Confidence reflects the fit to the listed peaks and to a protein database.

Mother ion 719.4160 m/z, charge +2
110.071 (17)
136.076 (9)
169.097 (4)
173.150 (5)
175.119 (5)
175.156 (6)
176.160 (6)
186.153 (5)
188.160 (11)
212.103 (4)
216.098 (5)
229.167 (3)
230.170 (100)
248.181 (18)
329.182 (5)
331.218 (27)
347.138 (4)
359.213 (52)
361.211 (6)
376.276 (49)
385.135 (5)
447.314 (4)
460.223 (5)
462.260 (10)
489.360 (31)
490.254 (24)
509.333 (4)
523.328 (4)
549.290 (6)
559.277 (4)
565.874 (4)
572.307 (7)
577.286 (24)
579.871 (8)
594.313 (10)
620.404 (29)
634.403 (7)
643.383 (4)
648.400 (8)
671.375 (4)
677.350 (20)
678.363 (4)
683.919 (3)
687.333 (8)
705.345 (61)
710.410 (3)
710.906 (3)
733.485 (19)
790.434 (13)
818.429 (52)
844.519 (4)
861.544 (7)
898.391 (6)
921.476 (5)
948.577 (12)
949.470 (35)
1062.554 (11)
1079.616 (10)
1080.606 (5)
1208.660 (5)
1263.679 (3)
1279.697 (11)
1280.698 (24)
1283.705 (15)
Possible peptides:
#1 [TMT6plex]-EMSQLMLK[TMT6plex], 99%
Error: +2.6 ppm; Explained intensity: 72%; Bond coverage: 7 of 7; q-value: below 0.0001; Measured neutral mass: 1436.817 Da; Residues whose order the peaks leave open: none
Annotation: [(216.098, "int SQ"), (230.170, "intact tag"), (329.182, "int SQL"), (331.218, "a1"), (347.138, "int MSQ"), (359.213, "b1"), (376.276, "y1"), (460.223, "int MSQL"), (462.260, "a2"), (489.360, "y2"), (490.254, "b2"), (549.290, "a3"), (559.277, "b3-H2O"), (577.286, "b3"), (620.404, "y3"), (677.350, "a4"), (687.333, "b4-H2O"), (705.345, "b4"), (710.410, "precursor-H2O++"), (710.906, "precursor-NH3++"), (733.485, "y4"), (790.434, "a5"), (818.429, "b5"), (844.519, "y5-NH3"), (861.544, "y5"), (921.476, "a6"), (948.577, "y6"), (949.470, "b6"), (1062.554, "b7"), (1079.616, "y7")]

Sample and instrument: The sample was sourced from Homo sapiens. Recorded for this sample: strain: HUDEP2; material: cells; mixed conditions: wild type and HBB knockout. Proteolysis: trypsin. Fragmentation by HCD; spectra measured on LTQ Orbitrap.